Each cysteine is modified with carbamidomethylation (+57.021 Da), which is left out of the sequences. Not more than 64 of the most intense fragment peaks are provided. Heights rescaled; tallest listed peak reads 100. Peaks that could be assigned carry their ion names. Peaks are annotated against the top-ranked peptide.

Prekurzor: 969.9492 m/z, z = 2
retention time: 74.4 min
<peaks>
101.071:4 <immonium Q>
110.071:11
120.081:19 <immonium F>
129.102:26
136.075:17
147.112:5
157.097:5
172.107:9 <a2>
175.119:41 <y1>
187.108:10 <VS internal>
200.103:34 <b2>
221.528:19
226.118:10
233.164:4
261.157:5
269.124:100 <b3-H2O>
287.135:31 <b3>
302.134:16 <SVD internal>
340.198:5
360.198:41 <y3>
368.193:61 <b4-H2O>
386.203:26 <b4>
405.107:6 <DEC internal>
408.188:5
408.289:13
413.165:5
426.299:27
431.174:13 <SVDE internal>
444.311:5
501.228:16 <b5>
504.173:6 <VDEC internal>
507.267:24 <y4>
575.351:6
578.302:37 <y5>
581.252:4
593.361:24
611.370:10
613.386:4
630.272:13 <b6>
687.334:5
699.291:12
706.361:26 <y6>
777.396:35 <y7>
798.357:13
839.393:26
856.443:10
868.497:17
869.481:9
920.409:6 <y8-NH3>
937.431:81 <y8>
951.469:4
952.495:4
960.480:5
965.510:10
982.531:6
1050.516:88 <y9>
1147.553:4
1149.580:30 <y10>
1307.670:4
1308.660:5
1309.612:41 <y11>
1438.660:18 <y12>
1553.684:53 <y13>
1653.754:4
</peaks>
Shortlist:
1. (+43.01)-GVSVDECVLCAQAFGQR, probability 90%
Modified residues: carbamylation on the N-terminus | Elemental formula: C79H127N25O28S2 | Calculated mass: 1937.8724 Da | Precursor mass error: +5.9 ppm | Explained intensity: 72% | Backbone bonds with an ion: 14 of 16 | From protein: Formimidoyltransferase-cyclodeaminase (FTCD, O95954) | Precursor neutral mass: 1937.884 Da | Order not shown by the fragments: G1-V2, G15-Q16

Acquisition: Taxonomy: Homo sapiens. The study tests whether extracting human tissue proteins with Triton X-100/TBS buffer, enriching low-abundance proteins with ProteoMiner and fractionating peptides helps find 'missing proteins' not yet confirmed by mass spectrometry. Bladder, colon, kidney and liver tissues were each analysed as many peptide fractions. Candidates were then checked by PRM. Proteolysis: trypsin. The fragments were produced by HCD.